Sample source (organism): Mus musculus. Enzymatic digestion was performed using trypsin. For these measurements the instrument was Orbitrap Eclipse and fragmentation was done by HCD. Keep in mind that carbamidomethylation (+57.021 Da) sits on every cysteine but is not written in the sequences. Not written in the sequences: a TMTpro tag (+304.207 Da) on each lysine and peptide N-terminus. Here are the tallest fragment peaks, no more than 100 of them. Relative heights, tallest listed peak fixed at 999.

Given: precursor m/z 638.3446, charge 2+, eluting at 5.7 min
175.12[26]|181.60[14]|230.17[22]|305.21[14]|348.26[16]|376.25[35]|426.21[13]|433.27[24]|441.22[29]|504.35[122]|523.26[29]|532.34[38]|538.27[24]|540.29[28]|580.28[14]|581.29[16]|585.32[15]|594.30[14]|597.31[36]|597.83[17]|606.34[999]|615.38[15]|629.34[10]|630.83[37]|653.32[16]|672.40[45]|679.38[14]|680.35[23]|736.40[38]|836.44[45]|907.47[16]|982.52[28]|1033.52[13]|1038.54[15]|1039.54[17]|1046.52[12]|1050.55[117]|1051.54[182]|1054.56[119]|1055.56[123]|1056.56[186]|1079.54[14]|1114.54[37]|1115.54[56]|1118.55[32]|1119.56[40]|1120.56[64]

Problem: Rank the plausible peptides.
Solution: AGVM[Oxidation]GPPGNR [very strong]

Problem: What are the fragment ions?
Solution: 175.12 = y1 | 540.29 = y5 | 597.31 = y6 | 376.25 = b1 | 433.27 = b2 | 532.34 = b3 | 679.38 = b4 | 736.40 = b5 | 426.21 = y4-NH3 | 523.26 = y5-NH3 | 580.28 = y6-NH3 | 680.35 = y7-CH4SO | 836.44 = y9-CH4SO | 615.38 = b4-CH4SO | 672.40 = b5-CH4SO | 348.26 = a1 | 504.35 = a3 | 606.34 = parent-CH4SO^2 | 629.34 = parent-H2O^2 | 305.21 = cleaved tag

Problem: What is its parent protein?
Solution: Collagen alpha-2(I) chain (Col1a2, Q01149), residues 420 to 429.

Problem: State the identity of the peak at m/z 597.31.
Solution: The signal at m/z 597.31 is annotated y6: the last 6 residues (GPPGNR), charge 1+.